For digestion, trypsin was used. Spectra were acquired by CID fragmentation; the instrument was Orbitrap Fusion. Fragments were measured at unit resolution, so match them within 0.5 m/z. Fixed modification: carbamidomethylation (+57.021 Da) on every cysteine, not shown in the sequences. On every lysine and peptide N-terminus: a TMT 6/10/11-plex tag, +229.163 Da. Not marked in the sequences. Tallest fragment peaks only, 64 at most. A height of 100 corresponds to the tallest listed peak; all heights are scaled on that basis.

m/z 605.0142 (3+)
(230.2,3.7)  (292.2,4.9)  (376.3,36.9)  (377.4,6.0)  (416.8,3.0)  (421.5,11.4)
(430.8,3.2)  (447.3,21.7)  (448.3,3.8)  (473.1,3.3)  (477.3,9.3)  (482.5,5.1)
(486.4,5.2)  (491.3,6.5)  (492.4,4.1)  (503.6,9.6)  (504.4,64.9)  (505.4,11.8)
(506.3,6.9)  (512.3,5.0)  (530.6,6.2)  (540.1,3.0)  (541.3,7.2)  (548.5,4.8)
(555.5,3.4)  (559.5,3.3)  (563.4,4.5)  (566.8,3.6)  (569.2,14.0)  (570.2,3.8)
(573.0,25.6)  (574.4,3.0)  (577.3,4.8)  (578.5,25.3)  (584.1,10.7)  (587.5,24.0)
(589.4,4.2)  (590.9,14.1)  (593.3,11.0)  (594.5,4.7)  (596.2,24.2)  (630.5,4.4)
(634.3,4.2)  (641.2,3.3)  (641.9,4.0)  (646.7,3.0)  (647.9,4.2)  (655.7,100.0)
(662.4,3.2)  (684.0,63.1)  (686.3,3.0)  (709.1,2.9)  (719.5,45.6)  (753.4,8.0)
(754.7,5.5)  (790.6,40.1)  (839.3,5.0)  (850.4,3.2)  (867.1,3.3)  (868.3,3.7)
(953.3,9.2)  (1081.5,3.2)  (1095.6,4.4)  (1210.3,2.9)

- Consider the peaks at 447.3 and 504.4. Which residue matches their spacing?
  A gap of 57.1 fits glycine (G), residue mass 57.0.

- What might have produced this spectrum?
  YLQGVYQEVGAK
Confidence in the match: high

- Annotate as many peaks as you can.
  376.3 is y1, 447.3 is y2, 504.4 is y3, 430.8 is y6^2+, 512.3 is y7^2+, 634.3 is b3, 790.6 is b5, 477.3 is b6^2+, 541.3 is b7^2+, 655.7 is b9^2+, 684.0 is b10^2+, 719.5 is b11^2+, 486.4 is y3-H2O, 503.6 is y7-H2O^2+, 377.4 is y1 isotope, 448.3 is y2 isotope, 505.4 is y3 isotope

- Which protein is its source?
  PWWP domain-containing DNA repair factor 3A (PWWP3A, Q2TAK8), residues 631 to 642.

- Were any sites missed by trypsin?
  No missed sites.

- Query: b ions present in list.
  b3, b5, b6, b7, b9, b10 and b11.